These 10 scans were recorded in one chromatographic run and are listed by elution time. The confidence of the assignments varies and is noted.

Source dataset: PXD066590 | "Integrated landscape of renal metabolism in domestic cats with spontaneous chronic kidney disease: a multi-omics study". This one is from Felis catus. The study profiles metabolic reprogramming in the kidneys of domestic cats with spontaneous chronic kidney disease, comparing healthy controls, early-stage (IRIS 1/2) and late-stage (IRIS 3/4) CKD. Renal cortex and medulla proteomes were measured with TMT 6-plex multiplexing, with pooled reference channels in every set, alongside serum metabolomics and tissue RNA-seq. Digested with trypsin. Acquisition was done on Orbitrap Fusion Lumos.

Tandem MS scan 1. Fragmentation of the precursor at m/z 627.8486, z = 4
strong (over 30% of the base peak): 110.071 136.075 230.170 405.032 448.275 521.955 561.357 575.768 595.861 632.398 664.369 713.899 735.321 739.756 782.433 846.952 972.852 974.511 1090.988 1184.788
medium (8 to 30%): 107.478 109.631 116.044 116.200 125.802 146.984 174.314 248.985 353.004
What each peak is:
| m/z | ion |
|---|---|
| 664.369 | y10^2 |
| 713.899 | y11^2 +V |
| 782.433 | y12^2 +H |
| 521.955 | y12^3 |
| 846.952 | y13^2 +E |
| 448.275 | b2 +[TMT6plex]-AF |
| 561.357 | b3 +L |
| 632.398 | b4 +A |
| 974.511 | b16^2 |
| 110.071 | Imm-H |
| 230.170 | intact tag |
Candidates:
1. [TMT6plex]-AFLASPEHVNRPINGN[Deamidated]GK[TMT6plex]Q [0.65]
2. [TMT6plex]-AFLASPEHVNRPINGNGK[TMT6plex]Q[Deamidated] [0.15]
3. [TMT6plex]-AFLASPEHVNRPIN[Deamidated]GNGK[TMT6plex]Q [0.05]

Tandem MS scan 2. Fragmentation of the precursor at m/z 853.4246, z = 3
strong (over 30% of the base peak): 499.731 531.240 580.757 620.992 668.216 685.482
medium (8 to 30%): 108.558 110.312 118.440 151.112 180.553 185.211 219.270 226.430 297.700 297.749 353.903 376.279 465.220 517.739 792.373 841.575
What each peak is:
| m/z | ion |
|---|---|
| 376.279 | y1 +K[TMT6plex] |
| 685.482 | y4 +PVL |
| 841.575 | y6 +GV |
| 792.373 | b5 |
| 465.220 | b6^2 +H |
| 580.757 | b8^2 +C[Carbamidomethyl]A |
Candidates:
1. [TMT6plex]-EVSSC[Carbamidomethyl]HC[Carbamidomethyl]APC[Carbamidomethyl]QGN[Deamidated]GVPVLK[TMT6plex] [0.80]

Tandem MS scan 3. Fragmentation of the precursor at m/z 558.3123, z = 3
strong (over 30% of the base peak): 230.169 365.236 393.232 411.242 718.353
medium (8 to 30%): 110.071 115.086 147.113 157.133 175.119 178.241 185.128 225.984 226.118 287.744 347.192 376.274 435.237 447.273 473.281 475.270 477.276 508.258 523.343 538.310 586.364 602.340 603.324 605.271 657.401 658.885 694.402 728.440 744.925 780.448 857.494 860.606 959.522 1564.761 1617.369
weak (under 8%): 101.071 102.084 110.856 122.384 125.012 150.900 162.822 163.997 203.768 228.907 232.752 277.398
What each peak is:
| m/z | ion |
|---|---|
| 175.119 | y1 +R |
| 473.281 | y5 |
| 586.364 | y6 +L |
| 657.401 | y7 +A |
| 728.440 | y8 +A |
| 477.276 | y10^2 +PQ |
| 475.270 | b3 +[TMT6plex]-SSA |
| 603.324 | b4 +Q |
| 718.353 | b5 +D |
| 447.273 | a3 |
| 101.071 | Imm-Q |
| 230.169 | intact tag |
Candidates:
1. [TMT6plex]-SSAQDPQAALGALGR via the M+2 peak [0.90]

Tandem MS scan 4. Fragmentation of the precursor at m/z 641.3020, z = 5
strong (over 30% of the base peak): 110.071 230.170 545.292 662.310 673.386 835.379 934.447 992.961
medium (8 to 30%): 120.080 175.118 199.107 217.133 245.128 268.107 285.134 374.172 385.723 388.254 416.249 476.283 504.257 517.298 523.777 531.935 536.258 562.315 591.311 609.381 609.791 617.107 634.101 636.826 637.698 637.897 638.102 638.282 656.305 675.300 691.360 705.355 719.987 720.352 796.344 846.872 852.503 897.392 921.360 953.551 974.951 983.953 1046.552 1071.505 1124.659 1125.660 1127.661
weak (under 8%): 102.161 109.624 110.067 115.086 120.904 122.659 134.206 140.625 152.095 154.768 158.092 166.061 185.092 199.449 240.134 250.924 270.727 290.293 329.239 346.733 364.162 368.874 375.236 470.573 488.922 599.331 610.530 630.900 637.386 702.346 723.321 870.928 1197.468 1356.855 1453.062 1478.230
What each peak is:
| m/z | ion |
|---|---|
| 175.118 | y1 +R |
| 375.236 | y3 +TV |
| 476.283 | y4 +T |
| 591.311 | y5 +D |
| 720.352 | y6 +E |
| 835.379 | y7 +D |
| 934.447 | y8 +V |
| 1071.505 | y9 +H |
| 536.258 | y9^2 |
| 609.791 | y10^2 +F |
| 796.344 | y13^2 +EED |
| 846.872 | y14^2 +T |
| 897.392 | y15^2 +T |
| 673.386 | b3 +WEK[TMT6plex] |
| 385.723 | b4^2 +P |
| 1046.552 | b6 +FE |
| 523.777 | b6^2 |
| 636.826 | b8^2 +PE |
| 705.355 | b9^2 +H |
| 470.573 | b9^3 |
| 504.257 | b10^3 +T |
| 870.928 | b12^2 +TE |
| 992.961 | b14^2 +ED |
| 662.310 | b14^3 |
| 158.092 | y1-NH3 |
| 702.346 | y6-H2O |
| 983.953 | b14-H2O^2 |
| 637.698 | precursor-H2O^5 |
| 637.897 | precursor-NH3^5 |
| 217.133 | int(PF-CO) |
| 245.128 | int(PF) |
| 285.134 | int(FH) |
| 364.162 | int(PEH) |
| 374.172 | int(PFE) |
| 110.071 | Imm-H |
| 120.080 | Imm-F |
| 230.170 | intact tag |
| 638.102 | precursor-NH3^5 13C |
Candidates:
1. WEK[TMT6plex]PFEPEHTTEEDFHVDEDTTVR [0.99]

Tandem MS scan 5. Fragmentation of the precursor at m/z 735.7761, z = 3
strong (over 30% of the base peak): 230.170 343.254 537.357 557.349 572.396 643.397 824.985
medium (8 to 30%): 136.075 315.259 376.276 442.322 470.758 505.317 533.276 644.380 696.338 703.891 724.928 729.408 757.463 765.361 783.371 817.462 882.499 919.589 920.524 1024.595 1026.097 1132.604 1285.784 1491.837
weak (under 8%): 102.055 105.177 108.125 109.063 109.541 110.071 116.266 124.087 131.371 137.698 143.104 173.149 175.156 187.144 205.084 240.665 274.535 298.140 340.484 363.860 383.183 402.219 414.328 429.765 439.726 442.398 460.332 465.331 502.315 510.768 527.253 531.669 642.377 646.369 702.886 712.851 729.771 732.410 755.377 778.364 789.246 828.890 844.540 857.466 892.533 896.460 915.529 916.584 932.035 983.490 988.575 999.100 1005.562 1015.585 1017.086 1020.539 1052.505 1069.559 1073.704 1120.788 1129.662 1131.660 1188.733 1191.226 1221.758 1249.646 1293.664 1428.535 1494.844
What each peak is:
| m/z | ion |
|---|---|
| 376.276 | y1 +K[TMT6plex] |
| 572.396 | y3 +PV |
| 465.331 | y4^2 +K[TMT6plex] |
| 1073.704 | y6 +GS |
| 537.357 | y6^2 |
| 1188.733 | y7 +D |
| 1285.784 | y8 +P |
| 643.397 | y8^2 |
| 724.928 | y9^2 +Y |
| 824.985 | y11^2 +SL |
| 882.499 | y12^2 +N[Deamidated] |
| 932.035 | y13^2 +V |
| 343.254 | b1 +[TMT6plex]-L |
| 442.322 | b2 +V |
| 557.349 | b3 +N[Deamidated] |
| 644.380 | b4 +S |
| 757.463 | b5 +L |
| 920.524 | b6 +Y |
| 1132.604 | b8 +PD |
| 817.462 | b11^2 +GSK[TMT6plex] |
| 915.529 | b13^2 +PV |
| 315.259 | a1 |
| 414.328 | a2 |
| 892.533 | a6 |
| 729.771 | precursor-H2O^3 |
| 502.315 | int(GSK[TMT6plex]) |
| 136.075 | Imm-Y |
| 230.170 | intact tag |
Candidates:
1. [TMT6plex]-LVN[Deamidated]SLYPDGSK[TMT6plex]PVK[TMT6plex] [0.99]

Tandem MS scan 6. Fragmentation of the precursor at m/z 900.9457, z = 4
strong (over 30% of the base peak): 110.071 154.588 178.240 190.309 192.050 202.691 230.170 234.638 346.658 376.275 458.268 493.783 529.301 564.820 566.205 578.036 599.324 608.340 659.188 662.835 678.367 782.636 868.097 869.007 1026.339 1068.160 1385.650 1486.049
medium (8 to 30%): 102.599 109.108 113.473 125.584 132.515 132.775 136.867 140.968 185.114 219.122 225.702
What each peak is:
| m/z | ion |
|---|---|
| 1385.650 | y11 |
| 458.268 | b8^2 |
| 493.783 | b9^2 +A |
| 529.301 | b10^2 +A |
| 564.820 | b11^2 +A |
| 608.340 | b12^2 +S |
| 599.324 | b12-H2O^2 |
| 678.367 | b14-H2O^2 |
| 110.071 | Imm-H |
| 230.170 | intact tag |
Candidates:
1. [TMT6plex]-RAAASSAAAAASASASSPAGGGGEALELLEHC[Carbamidomethyl]GVC[Carbamidomethyl]R via the M+1 peak [0.60]

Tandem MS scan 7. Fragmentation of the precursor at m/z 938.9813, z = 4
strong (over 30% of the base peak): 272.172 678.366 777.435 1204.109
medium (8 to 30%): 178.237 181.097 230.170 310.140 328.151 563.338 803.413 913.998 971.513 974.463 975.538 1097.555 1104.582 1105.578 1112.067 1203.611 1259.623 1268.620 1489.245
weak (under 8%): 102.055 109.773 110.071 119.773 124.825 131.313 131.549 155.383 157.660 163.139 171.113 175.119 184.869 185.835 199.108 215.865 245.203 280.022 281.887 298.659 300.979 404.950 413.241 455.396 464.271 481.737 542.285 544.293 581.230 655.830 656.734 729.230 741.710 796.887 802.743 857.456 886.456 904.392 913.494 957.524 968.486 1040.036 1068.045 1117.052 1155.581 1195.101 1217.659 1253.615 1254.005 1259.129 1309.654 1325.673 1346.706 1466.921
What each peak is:
| m/z | ion |
|---|---|
| 175.119 | y1 +R |
| 272.172 | y2 +P |
| 1097.555 | y10 |
| 913.494 | y14^2 |
| 1068.045 | y17^2 +GHD |
| 1203.611 | y20^2 +PSS |
| 802.743 | y20^3 |
| 464.271 | b2 +[TMT6plex]-YA |
| 563.338 | b3 +V |
| 678.366 | b4 +D |
| 777.435 | b5 +V |
| 975.538 | b7 +PT |
| 1104.582 | b8 +E |
| 1217.659 | b9 +L |
| 1346.706 | b10 +E |
| 1195.101 | y20-NH3^2 |
| 1259.129 | y21-H2O^2 |
| 1259.623 | y21-NH3^2 |
| 957.524 | b7-H2O |
| 171.113 | int(AV) |
| 181.097 | int(PT-H2O) |
| 199.108 | int(PT) |
| 310.140 | int(PTE-H2O) |
| 328.151 | int(PTE) |
| 581.230 | int(PSSGHD) |
| 102.055 | Imm-E |
| 110.071 | Imm-H |
| 230.170 | intact tag |
| 913.998 | y14^2 13C |
| 1105.578 | b8 13C |
| 1204.109 | y20^2 13C |
Candidates:
1. [TMT6plex]-YAVDVPTELEPSSGHDLEK[TMT6plex]EPATQEVAEPR via the M+1 peak [0.55]
2. [TMT6plex]-YAVDVPTELEPSSGHDLEK[TMT6plex]EPATQ[Deamidated]EVAEPR [0.05]

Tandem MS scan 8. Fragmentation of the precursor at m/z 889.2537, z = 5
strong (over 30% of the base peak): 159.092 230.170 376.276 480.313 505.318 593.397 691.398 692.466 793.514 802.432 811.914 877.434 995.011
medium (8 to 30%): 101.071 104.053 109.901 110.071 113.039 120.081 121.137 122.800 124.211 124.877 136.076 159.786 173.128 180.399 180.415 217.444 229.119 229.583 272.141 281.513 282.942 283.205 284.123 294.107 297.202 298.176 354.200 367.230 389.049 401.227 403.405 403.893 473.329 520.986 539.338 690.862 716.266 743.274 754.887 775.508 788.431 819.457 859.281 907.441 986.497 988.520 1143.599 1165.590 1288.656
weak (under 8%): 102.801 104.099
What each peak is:
| m/z | ion |
|---|---|
| 376.276 | y1 +K[TMT6plex] |
| 505.318 | y2 +E |
| 691.398 | y3 +W |
| 819.457 | y4 +Q |
| 995.011 | y14^2 |
| 1143.599 | y17^2 +PTV |
| 367.230 | b1 +[TMT6plex]-H |
| 480.313 | b2 +L |
| 593.397 | b3 +I |
| 297.202 | b3^2 |
| 692.466 | b4 +V |
| 793.514 | b5 +T |
| 690.862 | b11^2 |
| 754.887 | b12^2 +Q |
| 811.914 | b13^2 +N |
| 877.434 | b14^2 +M |
| 802.432 | y4-NH3 |
| 401.227 | y4-H2O^2 |
| 986.497 | y14-NH3^2 |
| 775.508 | b5-H2O |
| 229.119 | int(LD) |
| 298.176 | int(VTP) |
| 101.071 | Imm-Q |
| 104.053 | Imm-M |
| 110.071 | Imm-H |
| 136.076 | Imm-Y |
| 159.092 | Imm-W |
| 230.170 | intact tag |
Candidates:
1. [TMT6plex]-HLIVTPSGC[Carbamidomethyl]GEQNMIGMTPTVIAVHYLDQTEQWEK[TMT6plex] via the M+1 peak [0.90]

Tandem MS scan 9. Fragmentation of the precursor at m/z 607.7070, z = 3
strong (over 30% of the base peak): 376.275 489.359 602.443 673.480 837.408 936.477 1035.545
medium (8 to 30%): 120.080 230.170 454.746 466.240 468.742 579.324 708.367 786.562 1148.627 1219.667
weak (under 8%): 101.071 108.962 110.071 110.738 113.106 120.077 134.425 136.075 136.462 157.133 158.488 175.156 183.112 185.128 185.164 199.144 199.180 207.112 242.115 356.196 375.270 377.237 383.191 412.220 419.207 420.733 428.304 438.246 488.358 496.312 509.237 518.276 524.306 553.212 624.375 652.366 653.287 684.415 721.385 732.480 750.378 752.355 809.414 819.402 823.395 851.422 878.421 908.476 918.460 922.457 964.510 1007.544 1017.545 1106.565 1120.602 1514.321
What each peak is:
| m/z | ion |
|---|---|
| 376.275 | y1 +K[TMT6plex] |
| 489.359 | y2 +L |
| 602.443 | y3 +L |
| 673.480 | y4 +A |
| 786.562 | y5 +L |
| 185.128 | b2 +AL |
| 466.240 | b5 +SGH |
| 579.324 | b6 +L |
| 708.367 | b7 +E |
| 837.408 | b8 +E |
| 419.207 | b8^2 |
| 936.477 | b9 +V |
| 468.742 | b9^2 |
| 1035.545 | b10 +V |
| 518.276 | b10^2 |
| 1148.627 | b11 +L |
| 1219.667 | b12 +A |
| 819.402 | b8-H2O |
| 918.460 | b9-H2O |
| 157.133 | a2 |
| 438.246 | a5 |
| 809.414 | a8 |
| 908.476 | a9 |
| 1007.544 | a10 |
| 199.144 | int(VV) |
| 509.237 | int(HLEE) |
| 110.071 | Imm-H |
| 230.170 | intact tag |
Candidates:
1. ALSGHLEEVVLALLK[TMT6plex] [0.99]

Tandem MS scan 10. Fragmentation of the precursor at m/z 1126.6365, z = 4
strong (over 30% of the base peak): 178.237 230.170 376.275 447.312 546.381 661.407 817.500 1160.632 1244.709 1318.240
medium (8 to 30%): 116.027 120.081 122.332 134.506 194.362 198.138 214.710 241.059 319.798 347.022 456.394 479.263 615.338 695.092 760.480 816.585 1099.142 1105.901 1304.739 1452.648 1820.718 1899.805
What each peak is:
| m/z | ion |
|---|---|
| 376.275 | y1 +K[TMT6plex] |
| 447.312 | y2 +A |
| 546.381 | y3 +V |
| 661.407 | y4 +D |
| 760.480 | y5 +V |
| 817.500 | y6 +G |
| 1160.632 | y9 +DEV |
| 1099.142 | b16^2 |
| 1244.709 | b19^2 +SFG |
| 1318.240 | b20^2 +F |
| 120.081 | Imm-F |
| 230.170 | intact tag |
Candidates:
1. ILQEGVDPK[TMT6plex]K[TMT6plex]LDSLTTSFGFPVGAATLVDEVGVDVAK[TMT6plex] [0.90]